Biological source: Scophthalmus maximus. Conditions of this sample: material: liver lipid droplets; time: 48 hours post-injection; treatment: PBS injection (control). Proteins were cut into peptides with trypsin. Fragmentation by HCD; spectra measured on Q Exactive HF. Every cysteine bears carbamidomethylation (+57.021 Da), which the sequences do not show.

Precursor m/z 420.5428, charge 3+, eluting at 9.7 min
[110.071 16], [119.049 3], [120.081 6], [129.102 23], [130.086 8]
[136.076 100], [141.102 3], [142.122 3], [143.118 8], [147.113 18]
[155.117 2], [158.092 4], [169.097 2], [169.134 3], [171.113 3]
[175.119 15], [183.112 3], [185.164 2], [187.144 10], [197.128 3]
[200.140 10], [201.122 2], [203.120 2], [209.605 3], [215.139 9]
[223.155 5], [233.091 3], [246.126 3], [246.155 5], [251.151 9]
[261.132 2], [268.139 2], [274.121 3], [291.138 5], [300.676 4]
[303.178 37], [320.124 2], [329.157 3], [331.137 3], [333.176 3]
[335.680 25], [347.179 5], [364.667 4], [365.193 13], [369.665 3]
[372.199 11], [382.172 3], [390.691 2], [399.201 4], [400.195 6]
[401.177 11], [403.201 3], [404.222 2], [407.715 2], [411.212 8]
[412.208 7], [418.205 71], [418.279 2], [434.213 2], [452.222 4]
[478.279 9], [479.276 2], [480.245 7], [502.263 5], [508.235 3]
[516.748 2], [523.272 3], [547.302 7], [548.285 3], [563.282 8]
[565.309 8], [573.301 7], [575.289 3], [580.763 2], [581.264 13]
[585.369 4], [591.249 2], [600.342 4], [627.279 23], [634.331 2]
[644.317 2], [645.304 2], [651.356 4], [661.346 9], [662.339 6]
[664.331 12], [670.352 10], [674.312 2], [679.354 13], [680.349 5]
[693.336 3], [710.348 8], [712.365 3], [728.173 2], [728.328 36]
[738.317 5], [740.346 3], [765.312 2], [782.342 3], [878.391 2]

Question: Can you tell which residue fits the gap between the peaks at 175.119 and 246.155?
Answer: The distance between the peaks is 71.036, which fits the residue mass of alanine (A), 71.037.

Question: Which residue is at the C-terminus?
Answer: R, arginine.

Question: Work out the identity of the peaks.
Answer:
110.071: imm(H)
136.076: imm(Y)
158.092: y1-NH3
175.119: y1
183.112: IS-H2O internal
200.140: a2
201.122: IS internal
209.605: y4 2+
223.155: IH-CO internal
246.155: y2
251.151: IH internal
291.138: y5 2+
303.178: y3
347.179: b3-H2O
365.193: b3
400.195: y4-H2O
401.177: y4-NH3
418.205: y4
452.222: HISN internal
478.279: b4
508.235: y9-NH3 2+
516.748: y9 2+
547.302: b5-H2O
548.285: b5-NH3
565.309: b5
581.264: y5
651.356: a6
661.346: b6-H2O
679.354: b6
765.312: y7-NH3
782.342: y7
878.391: y8-NH3

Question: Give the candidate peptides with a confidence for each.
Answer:
1) NIHISNYN(+0.98)GAR: 0.99

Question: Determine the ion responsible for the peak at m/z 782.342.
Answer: Peak at m/z 782.342, assigned y7: the last 7 residues (SNYNGAR), charge 1+.